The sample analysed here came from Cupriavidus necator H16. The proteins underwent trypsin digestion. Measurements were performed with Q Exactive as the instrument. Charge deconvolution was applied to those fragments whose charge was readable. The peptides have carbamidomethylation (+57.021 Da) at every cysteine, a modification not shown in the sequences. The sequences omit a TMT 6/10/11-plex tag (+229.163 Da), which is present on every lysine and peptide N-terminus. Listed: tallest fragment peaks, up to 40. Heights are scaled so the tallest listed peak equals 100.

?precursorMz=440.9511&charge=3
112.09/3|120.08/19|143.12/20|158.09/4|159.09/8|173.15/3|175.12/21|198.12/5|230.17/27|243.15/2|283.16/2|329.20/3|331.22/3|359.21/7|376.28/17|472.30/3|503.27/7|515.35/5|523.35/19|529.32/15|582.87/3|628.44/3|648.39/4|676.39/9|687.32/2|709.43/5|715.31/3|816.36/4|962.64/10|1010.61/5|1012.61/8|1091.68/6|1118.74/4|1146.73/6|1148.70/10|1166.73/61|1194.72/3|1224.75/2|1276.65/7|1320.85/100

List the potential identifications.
{"ELGFLKR": "high"}

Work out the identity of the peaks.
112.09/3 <imm. R-NH3>|120.08/19 <imm. F>|143.12/20 <unassigned>|158.09/4 <y1-NH3>|159.09/8 <unassigned>|173.15/3 <unassigned>|175.12/21 <y1>|198.12/5 <unassigned>|230.17/27 <intact tag>|243.15/2 <unassigned>|283.16/2 <unassigned>|329.20/3 <unassigned>|331.22/3 <a1>|359.21/7 <b1>|376.28/17 <unassigned>|472.30/3 <b2>|503.27/7 <unassigned>|515.35/5 <y2-NH3>|523.35/19 <unassigned>|529.32/15 <b3>|582.87/3 <unassigned>|628.44/3 <y3-NH3>|648.39/4 <a4>|676.39/9 <b4>|687.32/2 <unassigned>|709.43/5 <unassigned>|715.31/3 <unassigned>|816.36/4 <unassigned>|962.64/10 <y6>|1010.61/5 <unassigned>|1012.61/8 <unassigned>|1091.68/6 <unassigned>|1118.74/4 <a6>|1146.73/6 <b6>|1148.70/10 <unassigned>|1166.73/61 <unassigned>|1194.72/3 <unassigned>|1224.75/2 <unassigned>|1276.65/7 <unassigned>|1320.85/100 <p>

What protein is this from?
Acyl-CoA dehydrogenase (H16_A1067, Q0KCR3), residues 259 to 265.

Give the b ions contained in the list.
b1, b2, b3, b4 and b6.

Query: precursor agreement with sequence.
A theoretical m/z of 440.9516 puts the error at -1.2 ppm.

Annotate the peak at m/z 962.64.
Ion y6 is the peak at m/z 962.64: the last 6 residues (LGFLKR), charge 1+.